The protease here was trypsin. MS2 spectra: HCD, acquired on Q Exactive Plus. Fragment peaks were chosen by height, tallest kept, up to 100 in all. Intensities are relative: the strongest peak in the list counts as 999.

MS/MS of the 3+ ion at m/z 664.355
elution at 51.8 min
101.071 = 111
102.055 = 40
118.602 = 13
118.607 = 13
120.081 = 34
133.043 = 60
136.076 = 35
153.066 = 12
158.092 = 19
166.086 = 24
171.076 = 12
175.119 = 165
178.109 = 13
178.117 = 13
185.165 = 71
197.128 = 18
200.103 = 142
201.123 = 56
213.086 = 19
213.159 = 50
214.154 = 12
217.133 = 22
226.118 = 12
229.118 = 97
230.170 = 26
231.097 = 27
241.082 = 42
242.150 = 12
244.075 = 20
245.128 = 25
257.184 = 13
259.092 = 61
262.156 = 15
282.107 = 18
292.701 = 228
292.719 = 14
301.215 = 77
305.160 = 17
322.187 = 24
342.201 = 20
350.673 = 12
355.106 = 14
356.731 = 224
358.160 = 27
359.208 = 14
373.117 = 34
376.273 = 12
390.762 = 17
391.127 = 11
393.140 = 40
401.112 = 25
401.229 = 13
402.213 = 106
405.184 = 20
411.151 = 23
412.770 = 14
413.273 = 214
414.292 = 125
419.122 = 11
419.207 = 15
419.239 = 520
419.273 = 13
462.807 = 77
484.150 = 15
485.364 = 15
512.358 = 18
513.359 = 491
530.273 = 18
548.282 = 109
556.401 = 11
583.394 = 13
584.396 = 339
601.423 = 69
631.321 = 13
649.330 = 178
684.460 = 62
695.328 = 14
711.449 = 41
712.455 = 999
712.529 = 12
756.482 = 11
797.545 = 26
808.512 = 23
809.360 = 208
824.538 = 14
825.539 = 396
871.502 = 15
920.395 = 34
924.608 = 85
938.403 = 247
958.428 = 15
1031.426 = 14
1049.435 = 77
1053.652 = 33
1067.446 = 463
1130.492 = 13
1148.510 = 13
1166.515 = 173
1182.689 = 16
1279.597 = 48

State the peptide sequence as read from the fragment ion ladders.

The precursor m/z of 664.355 at charge 3+ translates to a neutral mass of 1990.043 Da.

y series, C-terminal residue first, counted from water plus a proton (19.018):
y1 175.119: +156.101 = R
y2 322.187: +147.068 = F
y3 419.239: +97.052 = P
y4 548.282: +129.043 = E
y5 649.330: +101.048 = T
y6 809.360: +160.030 = C(+57.02)
y7 938.403: +129.043 = E
y8 1067.446: +129.043 = E
y9 1166.515: +99.069 = V
y10 1279.597: +113.082 = L/I
How far from the last y ion to MH+? 711.45 = a stretch of undetermined residues

Start at 1.007 (a proton) and follow the b series from the N-terminus:
b2 414.292: +413.285 = a gap, perhaps A + L/I, after taking off the terminal +229.16
b3 513.359: +99.067 = V
b4 584.396: +71.037 = A
b5 712.455: +128.059 = Q
b6 825.539: +113.084 = L/I
b7 924.608: +99.069 = V
b8 1053.652: +129.044 = E
b9 1182.689: +129.037 = E

Reading, N- to C-terminus: <gap 413.285>VAQLVEEC[Carbamidomethyl]TEPFR (unresolved stretches are given as masses). L stands for leucine or isoleucine, which have the same mass.

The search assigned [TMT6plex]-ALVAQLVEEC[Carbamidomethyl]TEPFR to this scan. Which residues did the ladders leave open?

The gap of 413.285 is [TMT6plex]-AL, calculated 413.284.
The peptide's calculated mass is 1990.040 Da.

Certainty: near certain
Peak annotations:
mz,ion
101.071,imm. Q
102.055,imm. E
120.081,imm. F
133.043,imm. C(cam)
158.092,y1-17
175.119,y1
185.165,internal LV-28
200.103,internal AQ
201.123,internal VE-28
213.086,internal TE-18
213.159,internal LV
214.154,internal QL-28
217.133,internal PF-28
229.118,internal VE
230.170,intact tag
231.097,internal TE
241.082,internal EE-18
242.150,internal QL
245.128,internal PF
259.092,internal EE
305.160,y2-17
322.187,y2
342.201,internal LVE
358.160,internal VEE
373.117,internal EC[Carbamidomethyl]T-18
391.127,internal EC[Carbamidomethyl]T
401.112,internal EEC[Carbamidomethyl]-18
401.229,y3-18
402.213,y3-17
405.184,y6^2+
414.292,b2
419.122,internal EEC[Carbamidomethyl]
419.239,y3
485.364,a3
513.359,b3
530.273,y4-18
548.282,y4
556.401,a4
584.396,b4
631.321,y5-18
649.330,y5
684.460,a5
695.328,y11-18^2+
712.455,b5
797.545,a6
808.512,b6-17
809.360,y6
825.539,b6
920.395,y7-18
924.608,b7
938.403,y7
1049.435,y8-18
1053.652,b8
1067.446,y8
1148.510,y9-18
1166.515,y9
1182.689,b9
1279.597,y10